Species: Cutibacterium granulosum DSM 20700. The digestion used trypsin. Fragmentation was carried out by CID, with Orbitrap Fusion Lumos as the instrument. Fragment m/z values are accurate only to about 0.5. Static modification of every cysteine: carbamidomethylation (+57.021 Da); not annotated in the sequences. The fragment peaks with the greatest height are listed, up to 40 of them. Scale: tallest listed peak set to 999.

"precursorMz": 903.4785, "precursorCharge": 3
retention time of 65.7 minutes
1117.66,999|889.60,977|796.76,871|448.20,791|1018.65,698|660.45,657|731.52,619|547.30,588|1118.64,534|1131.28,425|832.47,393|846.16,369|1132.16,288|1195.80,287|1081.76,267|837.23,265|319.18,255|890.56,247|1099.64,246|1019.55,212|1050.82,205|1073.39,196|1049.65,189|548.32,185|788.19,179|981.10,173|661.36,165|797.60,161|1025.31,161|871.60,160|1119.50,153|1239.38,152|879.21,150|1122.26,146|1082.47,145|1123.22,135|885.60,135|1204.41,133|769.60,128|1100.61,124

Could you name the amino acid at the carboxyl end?
Arginine [R].

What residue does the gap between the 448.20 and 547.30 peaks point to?
Gap: 99.10 | Match: valine (V) | Residue mass: 99.07

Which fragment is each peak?
319.18 is y3, 448.20 is y4, 547.30 is y5, 548.32 is y5 isotope, 660.45 is y6, 661.36 is y6 isotope, 731.52 is y7, 796.76 is b15^2+, 832.47 is y8, 837.23 is b16-18^2+, 846.16 is b16^2+, 871.60 is y9-18, 889.60 is y9, 890.56 is y9 isotope, 1018.65 is y10, 1019.55 is y10 isotope, 1025.31 is b20^2+, 1049.65 is b10, 1081.76 is b21^2+, 1099.64 is y11-18, 1100.61 is y11-18 isotope, 1117.66 is y11, 1118.64 is y11 isotope, 1122.26 is b22-18^2+, 1131.28 is b22^2+, 1204.41 is y23^2+, 1239.38 is b24^2+

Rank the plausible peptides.
TTVAHQLQGLTVDNIVEGTALVESGR (near certain, 99%)